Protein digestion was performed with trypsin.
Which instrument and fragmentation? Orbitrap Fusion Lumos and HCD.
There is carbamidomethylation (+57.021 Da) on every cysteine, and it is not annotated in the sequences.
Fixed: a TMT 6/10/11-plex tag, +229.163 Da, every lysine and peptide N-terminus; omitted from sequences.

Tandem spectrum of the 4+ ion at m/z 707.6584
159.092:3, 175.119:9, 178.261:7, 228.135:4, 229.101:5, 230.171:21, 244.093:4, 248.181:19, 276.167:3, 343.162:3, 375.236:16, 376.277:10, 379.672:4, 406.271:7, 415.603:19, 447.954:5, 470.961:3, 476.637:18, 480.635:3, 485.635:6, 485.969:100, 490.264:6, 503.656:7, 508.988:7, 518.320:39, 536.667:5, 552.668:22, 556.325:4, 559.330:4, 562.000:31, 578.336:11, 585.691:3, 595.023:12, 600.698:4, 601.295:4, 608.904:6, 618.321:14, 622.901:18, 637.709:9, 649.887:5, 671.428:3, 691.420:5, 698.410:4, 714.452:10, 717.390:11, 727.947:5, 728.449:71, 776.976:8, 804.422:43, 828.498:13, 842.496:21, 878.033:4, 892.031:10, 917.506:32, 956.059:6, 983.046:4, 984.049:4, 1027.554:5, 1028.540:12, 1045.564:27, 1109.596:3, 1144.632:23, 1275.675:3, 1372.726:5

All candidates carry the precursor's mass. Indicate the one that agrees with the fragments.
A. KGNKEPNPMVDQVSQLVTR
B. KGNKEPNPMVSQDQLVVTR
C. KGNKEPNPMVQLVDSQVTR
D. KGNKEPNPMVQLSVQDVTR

Answer: D
Matched b and y ions per candidate: 19 for A, 19 for B, 23 for C and 26 for D.

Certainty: 99%
Fragment ions:
175.119  y1
228.135  int(VQ)
229.101  int(PM)
230.171  whole tag
244.093  int(QD)
276.167  y2
343.162  int(VQD)
375.236  y3
415.603  b5^3+
447.954  b6^3+
485.969  b7^3+
490.264  y4
518.320  b8^3+
562.000  b9^3+
595.023  b10^3+
601.295  y5-NH3
618.321  y5
622.901  b5^2+
637.709  b11^3+
671.428  b6^2+
717.390  y6
728.449  b7^2+
776.976  b8^2+
804.422  y7
842.496  b9^2+
892.031  b10^2+
917.506  y8
956.059  b11^2+
1027.554  y9-H2O
1028.540  y9-NH3
1045.564  y9
1144.632  y10
1275.675  y11
1372.726  y12